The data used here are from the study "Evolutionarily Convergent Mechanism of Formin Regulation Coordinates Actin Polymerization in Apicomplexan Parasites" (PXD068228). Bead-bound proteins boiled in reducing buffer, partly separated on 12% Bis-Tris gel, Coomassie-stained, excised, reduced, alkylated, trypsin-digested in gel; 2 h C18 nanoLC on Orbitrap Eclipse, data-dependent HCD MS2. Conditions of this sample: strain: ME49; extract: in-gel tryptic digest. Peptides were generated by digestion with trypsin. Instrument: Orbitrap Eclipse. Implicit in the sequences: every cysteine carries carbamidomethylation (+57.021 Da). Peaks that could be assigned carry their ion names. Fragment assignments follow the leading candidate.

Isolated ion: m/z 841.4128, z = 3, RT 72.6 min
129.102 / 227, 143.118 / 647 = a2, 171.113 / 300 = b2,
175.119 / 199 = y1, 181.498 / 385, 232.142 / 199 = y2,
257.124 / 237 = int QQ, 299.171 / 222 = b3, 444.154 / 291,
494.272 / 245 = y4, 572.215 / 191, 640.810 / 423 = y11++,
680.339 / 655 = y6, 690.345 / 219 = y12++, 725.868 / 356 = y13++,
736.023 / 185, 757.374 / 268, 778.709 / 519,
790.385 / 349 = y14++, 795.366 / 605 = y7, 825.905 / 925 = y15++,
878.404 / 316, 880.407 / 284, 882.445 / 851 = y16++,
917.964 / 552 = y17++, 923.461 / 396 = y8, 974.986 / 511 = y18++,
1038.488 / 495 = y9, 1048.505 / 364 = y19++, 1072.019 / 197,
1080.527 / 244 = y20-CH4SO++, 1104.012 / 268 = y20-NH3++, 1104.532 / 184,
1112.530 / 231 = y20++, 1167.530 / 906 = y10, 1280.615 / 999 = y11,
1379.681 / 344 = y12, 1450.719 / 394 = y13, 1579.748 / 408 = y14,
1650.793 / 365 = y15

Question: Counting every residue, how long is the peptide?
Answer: Its length is 23 residues.

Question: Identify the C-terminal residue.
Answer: Arginine (R).

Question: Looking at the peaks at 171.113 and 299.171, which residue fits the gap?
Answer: Subtraction gives 128.058, which matches the residue mass of glutamine (Q) (128.059).

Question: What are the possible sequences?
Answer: {"GIQQM[Oxidation]NALAEAVIEDKDGEYVGR": "almost certain"}

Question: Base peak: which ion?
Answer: Identity of m/z 1280.615: y11 - the last 11 residues (IEDKDGEYVGR), charge 1+.

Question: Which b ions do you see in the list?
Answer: b2 and b3.

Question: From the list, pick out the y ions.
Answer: y1, y2, y4, y6, y7, y8, y9, y10, y11, y12, y13, y14, y15, y16, y17, y18, y19 and y20.

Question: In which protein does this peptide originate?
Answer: Ribosome biogenesis regulatory protein (TGME49_320450, A0A125YFE6), residues 138 to 160.